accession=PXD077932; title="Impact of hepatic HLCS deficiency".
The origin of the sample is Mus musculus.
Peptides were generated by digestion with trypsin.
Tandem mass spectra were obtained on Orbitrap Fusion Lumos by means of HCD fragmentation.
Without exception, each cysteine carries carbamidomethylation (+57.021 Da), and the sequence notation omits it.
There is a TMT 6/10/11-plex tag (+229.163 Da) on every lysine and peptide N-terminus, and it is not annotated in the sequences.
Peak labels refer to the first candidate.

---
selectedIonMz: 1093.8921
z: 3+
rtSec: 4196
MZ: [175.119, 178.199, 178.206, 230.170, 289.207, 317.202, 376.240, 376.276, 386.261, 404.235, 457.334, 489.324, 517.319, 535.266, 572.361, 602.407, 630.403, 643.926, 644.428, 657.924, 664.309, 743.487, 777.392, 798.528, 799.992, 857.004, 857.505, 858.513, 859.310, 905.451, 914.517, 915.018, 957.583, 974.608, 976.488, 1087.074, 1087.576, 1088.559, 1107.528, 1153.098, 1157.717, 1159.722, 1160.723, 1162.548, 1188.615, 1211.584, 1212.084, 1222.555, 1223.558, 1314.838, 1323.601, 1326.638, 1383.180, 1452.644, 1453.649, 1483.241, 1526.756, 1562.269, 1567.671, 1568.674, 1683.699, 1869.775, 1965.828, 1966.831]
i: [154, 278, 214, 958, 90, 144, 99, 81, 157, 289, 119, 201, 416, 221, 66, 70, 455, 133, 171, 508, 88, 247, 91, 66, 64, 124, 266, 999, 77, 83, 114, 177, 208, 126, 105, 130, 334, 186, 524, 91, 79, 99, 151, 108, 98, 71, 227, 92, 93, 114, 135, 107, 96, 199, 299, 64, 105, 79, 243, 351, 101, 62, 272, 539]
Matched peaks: 858.513: b6 | 230.170: tag ion | 1966.831: y16 13C | 1107.528: y9 | 657.924: b8^2 | 630.403: b4 | 517.319: b3 | 1568.674: y13 13C | 1087.576: b15^2 13C | 1453.649: y12 13C | 404.235: b2 | 1965.828: y16 | 743.487: b5 | 1567.671: y13 | 535.266: y4 | 957.583: b7 | 489.324: a3 | 1452.644: y12 | 915.018: b12^2 13C | 175.119: y1 | 317.202: b1 | 1323.601: y11 | 1087.074: b15^2 | 857.004: b11^2 | 457.334: VK internal | 1314.838: b8 | 914.517: b12^2 | 976.488: y8 | 376.240: a2 | 1223.558: y10 13C | 1222.555: y10 | 777.392: y6 | 289.207: a1 | 664.309: y5 | 905.451: y7 | 1211.584: y18^2 | 602.407: a4 | 572.361: DVK internal
Peptide candidates:
1) SSILLDVKPWDDETDMAQLETCVR - 99%
Molecular formula: C136[13C]8H233N33[15N]2O47S2 | Calculated monoisotopic mass: 3278.6569 Da | Error: -0.7 ppm | Intensity explained: 74% | Bonds covered: 19 of 23 | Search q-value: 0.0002 | Protein: Elongation factor 1-delta (Eef1d, P57776) | Residues: 196-219 | Protein's organism: Mus musculus | Residues the ladder does not order: P9-D11, T21-V23